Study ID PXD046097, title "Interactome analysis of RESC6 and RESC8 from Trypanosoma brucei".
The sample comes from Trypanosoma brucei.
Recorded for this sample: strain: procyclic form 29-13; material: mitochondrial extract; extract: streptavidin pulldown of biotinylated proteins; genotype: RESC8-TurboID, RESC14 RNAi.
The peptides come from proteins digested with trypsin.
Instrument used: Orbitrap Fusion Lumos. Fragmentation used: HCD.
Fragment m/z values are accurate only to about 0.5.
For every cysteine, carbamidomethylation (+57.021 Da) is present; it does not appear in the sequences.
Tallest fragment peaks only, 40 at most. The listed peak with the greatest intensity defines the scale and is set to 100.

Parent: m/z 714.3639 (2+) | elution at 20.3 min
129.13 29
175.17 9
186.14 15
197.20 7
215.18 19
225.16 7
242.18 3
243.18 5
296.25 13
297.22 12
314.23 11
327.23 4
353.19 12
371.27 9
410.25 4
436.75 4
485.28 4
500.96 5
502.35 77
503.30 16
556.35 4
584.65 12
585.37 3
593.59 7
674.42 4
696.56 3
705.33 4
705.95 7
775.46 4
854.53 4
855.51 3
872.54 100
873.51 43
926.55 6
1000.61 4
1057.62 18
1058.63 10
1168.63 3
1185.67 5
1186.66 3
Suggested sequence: EIQGKPTGDPTER (prob. 0.99)
Formula: C59H98N18O23
Calculated monoisotopic mass: 1426.7052 Da
Precursor error: +5.6 ppm
Bonds covered: 8 of 12
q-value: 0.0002
Protein match: NADH dehydrogenase [ubiquinone] 1 alpha subcomplex assembly factor 3 (Tb11.01.1500, Q383V4)
Order taken from the database: E1-I2, G8-D9, P10-E12
Peak assignments: y1 175.17; a2 215.18; b2-H2O 225.16; b2 243.18; b6^2 327.23; b3-H2O 353.19; b3 371.27; b4-H2O 410.25; y8^2 436.75; y4-NH3 485.28; y9^2 500.96; y4 502.35; y4 M+1 503.30; b5 556.35; y11-H2O^2 584.65; y11^2 593.59; y6 674.42; y7 775.46; y8-H2O 854.53; y8 872.54; y8 M+1 873.51; b9 926.55; y9 1000.61; y10 1057.62; y10 M+1 1058.63; y11-NH3 1168.63; y11 1185.67; y11 M+1 1186.66